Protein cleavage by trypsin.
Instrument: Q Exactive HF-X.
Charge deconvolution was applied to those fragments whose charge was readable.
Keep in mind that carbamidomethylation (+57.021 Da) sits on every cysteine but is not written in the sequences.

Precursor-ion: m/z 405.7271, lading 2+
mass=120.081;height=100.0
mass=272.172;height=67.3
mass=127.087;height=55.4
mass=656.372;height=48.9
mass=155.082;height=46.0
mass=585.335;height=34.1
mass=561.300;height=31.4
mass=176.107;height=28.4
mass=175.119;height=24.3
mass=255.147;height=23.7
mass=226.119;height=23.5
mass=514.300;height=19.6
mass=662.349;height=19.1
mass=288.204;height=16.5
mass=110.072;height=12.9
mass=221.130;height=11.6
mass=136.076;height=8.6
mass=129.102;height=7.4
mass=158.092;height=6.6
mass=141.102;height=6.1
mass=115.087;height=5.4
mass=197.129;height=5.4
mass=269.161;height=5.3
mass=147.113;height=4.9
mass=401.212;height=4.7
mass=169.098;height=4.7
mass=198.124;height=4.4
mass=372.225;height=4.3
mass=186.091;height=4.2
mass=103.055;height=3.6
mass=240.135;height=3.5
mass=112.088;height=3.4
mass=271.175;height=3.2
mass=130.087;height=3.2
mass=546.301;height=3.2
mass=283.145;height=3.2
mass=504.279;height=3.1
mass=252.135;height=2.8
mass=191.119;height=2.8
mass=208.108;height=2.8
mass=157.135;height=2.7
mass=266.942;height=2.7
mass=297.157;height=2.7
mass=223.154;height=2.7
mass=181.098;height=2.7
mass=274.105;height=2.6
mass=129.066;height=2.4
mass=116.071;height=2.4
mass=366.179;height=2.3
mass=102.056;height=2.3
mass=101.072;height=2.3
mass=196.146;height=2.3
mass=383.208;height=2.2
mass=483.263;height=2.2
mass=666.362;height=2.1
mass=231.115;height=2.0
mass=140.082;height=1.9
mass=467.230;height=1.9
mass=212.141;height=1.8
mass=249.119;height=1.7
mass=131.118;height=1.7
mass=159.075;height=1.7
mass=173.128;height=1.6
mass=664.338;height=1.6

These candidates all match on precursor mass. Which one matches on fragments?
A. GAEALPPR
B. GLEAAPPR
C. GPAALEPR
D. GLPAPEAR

Candidate C, GPAALEPR. For the b and y ions, the match counts are 3 for A, 2 for B, 9 for C and 1 for D.

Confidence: 99%
Identified fragments: 102.06 is immonium E | 112.09 is immonium R-NH3 | 127.09 is a2 | 141.10 is int. PA-CO | 155.08 is b2 | 158.09 is y1-NH3 | 169.10 is int. PA | 175.12 is y1 | 198.12 is a3 | 208.11 is b3-H2O | 226.12 is b3 | 240.14 is int. PAA | 255.15 is y2-NH3 | 269.16 is a4 | 272.17 is y2 | 297.16 is b4 | 383.21 is y3-H2O | 401.21 is y3 | 514.30 is y4 | 585.34 is y5 | 656.37 is y6